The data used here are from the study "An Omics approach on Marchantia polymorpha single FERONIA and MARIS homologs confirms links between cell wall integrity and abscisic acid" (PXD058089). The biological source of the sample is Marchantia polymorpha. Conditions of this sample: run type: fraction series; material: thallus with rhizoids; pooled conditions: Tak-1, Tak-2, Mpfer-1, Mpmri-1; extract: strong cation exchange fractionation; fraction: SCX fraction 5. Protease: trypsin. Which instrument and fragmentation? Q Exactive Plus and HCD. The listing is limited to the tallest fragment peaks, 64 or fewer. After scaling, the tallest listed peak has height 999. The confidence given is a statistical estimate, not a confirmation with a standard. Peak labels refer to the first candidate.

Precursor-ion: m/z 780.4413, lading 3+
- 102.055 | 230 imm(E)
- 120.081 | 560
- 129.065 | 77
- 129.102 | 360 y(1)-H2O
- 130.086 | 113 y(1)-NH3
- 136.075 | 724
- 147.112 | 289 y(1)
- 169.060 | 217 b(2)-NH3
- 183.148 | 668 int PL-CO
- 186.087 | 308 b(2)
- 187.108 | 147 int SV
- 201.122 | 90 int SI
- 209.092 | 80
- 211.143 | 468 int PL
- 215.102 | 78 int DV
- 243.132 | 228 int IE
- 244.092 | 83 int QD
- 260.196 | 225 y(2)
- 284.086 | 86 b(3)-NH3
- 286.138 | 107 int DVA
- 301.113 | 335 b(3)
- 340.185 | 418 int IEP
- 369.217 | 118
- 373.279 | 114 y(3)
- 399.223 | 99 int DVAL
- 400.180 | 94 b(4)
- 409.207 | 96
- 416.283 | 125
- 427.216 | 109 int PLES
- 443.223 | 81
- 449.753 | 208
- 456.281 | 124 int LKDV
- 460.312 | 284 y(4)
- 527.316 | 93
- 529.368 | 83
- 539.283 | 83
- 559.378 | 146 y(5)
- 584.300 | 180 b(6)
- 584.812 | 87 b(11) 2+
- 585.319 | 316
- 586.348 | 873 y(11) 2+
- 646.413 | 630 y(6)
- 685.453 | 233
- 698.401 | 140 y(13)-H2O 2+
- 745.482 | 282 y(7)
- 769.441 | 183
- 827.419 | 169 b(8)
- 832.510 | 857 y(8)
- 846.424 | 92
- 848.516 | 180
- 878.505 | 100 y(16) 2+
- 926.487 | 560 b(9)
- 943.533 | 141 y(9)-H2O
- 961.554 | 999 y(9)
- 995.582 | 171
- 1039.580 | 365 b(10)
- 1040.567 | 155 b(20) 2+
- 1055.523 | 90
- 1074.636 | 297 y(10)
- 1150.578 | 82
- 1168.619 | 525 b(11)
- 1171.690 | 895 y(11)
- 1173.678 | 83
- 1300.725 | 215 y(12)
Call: GQDVALKDVIEPLESVSVSIIK (99%)
Elemental formula: C104H179N25O35
Calculated monoisotopic mass: 2338.2995 Da
Precursor mass error: +1.1 ppm
Share of listed intensity explained: 77%
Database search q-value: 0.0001
Protein match: PsbP C-terminal domain-containing protein (AXG93_698s1060, A0A176VFK9)
Location: 116-137
Precursor neutral mass: 2338.302 Da